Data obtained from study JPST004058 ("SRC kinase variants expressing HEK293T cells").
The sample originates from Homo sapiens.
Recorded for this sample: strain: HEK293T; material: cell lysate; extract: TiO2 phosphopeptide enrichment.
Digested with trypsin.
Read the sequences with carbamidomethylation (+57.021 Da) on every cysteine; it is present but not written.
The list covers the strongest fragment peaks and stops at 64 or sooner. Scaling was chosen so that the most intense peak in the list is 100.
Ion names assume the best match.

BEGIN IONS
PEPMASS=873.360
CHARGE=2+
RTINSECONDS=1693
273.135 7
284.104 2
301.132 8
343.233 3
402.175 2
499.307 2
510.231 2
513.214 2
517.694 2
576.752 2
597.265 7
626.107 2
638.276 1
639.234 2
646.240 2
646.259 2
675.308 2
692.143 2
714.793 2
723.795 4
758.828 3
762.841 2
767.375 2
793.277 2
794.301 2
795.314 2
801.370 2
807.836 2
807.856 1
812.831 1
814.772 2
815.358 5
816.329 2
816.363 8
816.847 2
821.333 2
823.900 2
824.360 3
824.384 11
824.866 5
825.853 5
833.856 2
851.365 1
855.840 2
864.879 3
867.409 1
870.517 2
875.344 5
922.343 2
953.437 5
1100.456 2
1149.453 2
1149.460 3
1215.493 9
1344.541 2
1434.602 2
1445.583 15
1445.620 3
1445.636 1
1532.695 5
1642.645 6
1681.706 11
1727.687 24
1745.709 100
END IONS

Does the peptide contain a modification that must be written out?
Yes, it bears oxidation on M6 and phosphorylation on S12.

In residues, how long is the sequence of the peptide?
It has 15 residues.

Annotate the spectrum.
1745.71	precursor
1445.58	y13
824.38	y8
1215.49	y11
301.13	b2
597.27	y5
273.14	a2
824.87	precursor-H3PO4 2+ 13C
953.44	y9
824.36	precursor-H3PO4 2+
343.23	y3
816.33	y14 2+
1344.54	y12
284.10	b2-NH3
513.21	b4-H2O
646.24	b5
767.38	y7
922.34	b7
1100.46	y10
714.79	y13-NH3 2+
510.23	y4
807.84	y14-NH3 2+
1149.45	b10
402.18	b3
793.28	b6

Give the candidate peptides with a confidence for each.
{"NWTEDM(ox)EGGISS(ph)PVK": "98%"}

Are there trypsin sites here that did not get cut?
No.